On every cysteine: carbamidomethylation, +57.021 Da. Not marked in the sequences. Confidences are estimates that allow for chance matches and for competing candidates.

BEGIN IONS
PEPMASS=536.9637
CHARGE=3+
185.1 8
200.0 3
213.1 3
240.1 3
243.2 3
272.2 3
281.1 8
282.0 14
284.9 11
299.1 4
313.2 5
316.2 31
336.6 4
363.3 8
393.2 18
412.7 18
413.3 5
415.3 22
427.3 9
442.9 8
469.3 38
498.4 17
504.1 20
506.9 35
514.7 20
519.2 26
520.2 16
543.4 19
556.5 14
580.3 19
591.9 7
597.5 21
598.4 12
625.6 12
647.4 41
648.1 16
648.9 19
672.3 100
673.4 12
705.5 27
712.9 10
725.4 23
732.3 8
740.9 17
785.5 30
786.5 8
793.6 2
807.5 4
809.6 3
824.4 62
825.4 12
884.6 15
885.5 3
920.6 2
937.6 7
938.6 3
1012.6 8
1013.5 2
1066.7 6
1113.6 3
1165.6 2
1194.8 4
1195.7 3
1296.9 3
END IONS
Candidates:
1) GAALNAVQVLEQVMR[Label:13C(6)15N(4)], 0.99
Modifications: a heavy SILAC label on R15 | Calculated mass: 1607.8693 Da | Mass error: -0.0 ppm | From protein: Aspartate-semialdehyde dehydrogenase (asd, A0A0H3KGC8) | Position in protein: 310-324
Fragment annotation:
mz,ion
185.1,y1
316.2,y2
415.3,y3
543.4,y4
272.2,y4 2+
672.3,y5
785.5,y6
884.6,y7
442.9,y7 2+
1012.6,y8
506.9,y8 2+
556.5,y9 2+
591.9,y10 2+
1296.9,y11
648.9,y11 2+
705.5,y12 2+
740.9,y13 2+
200.0,b3
313.2,b4
427.3,b5
498.4,b6
597.5,b7
725.4,b8
363.3,b8 2+
824.4,b9
412.7,b9 2+
937.6,b10
469.3,b10 2+
1066.7,b11
1194.8,b12
647.4,b13 2+
712.9,b14 2+
807.5,b9-NH3
920.6,b10-NH3
673.4,y5 13C
786.5,y6 13C
825.4,b9 13C
885.5,y7 13C
938.6,b10 13C
1013.5,y8 13C
1195.7,b12 13C

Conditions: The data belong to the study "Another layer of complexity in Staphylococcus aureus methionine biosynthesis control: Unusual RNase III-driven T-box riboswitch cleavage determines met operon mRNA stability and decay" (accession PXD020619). Species sampled: Staphylococcus aureus subsp. aureus str. Newman. Conditions of this sample: strain: Newman; material: cells; medium: chemically defined medium without methionine; treatment: methionine addition after methionine deprivation; dose: 10 mM methionine. Proteins were cut into peptides with trypsin. Low-resolution MS/MS; allow 0.5 m/z on fragment masses.